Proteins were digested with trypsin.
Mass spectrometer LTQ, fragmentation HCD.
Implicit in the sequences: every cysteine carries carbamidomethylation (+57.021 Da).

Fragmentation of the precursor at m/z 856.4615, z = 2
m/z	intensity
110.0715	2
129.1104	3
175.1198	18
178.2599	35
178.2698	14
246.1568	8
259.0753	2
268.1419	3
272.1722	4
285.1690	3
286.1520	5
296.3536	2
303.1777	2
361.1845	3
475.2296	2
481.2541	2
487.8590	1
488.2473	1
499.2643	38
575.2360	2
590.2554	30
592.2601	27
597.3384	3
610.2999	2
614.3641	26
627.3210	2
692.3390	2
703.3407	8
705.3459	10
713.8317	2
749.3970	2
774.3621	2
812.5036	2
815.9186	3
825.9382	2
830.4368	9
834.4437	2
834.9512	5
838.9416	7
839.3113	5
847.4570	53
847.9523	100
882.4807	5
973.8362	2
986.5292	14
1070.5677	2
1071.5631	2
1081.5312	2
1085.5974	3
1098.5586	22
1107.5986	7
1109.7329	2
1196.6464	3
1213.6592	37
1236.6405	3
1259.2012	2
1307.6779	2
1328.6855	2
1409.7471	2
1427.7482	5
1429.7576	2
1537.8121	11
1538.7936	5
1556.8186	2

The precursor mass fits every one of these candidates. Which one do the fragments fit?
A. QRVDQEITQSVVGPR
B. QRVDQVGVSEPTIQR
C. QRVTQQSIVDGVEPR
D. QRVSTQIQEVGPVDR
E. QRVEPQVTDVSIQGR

B, i.e. QRVDQVGVSEPTIQR. Number of matched b and y ions: 12 for A, 16 for B, 6 for C, 6 for D and 5 for E.

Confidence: 99%
Peak labels:
847.9523 → prec-NH3^2
847.4570 → prec-H2O^2
499.2643 → b4
1213.6592 → y11
614.3641 → y5
1098.5586 → b10
175.1198 → y1
986.5292 → y9
1537.8121 → b14
830.4368 → y7
1427.7482 → y13
286.1520 → y2-NH3
882.4807 → b8
268.1419 → b2-NH3
597.3384 → y5-NH3
285.1690 → b2
1085.5974 → y10
1409.7471 → b13
1328.6855 → y12
1071.5631 → a10 iso1
481.2541 → b4-H2O
627.3210 → b5
303.1777 → y2
1081.5312 → b10-NH3
610.2999 → b5-NH3
1070.5677 → a10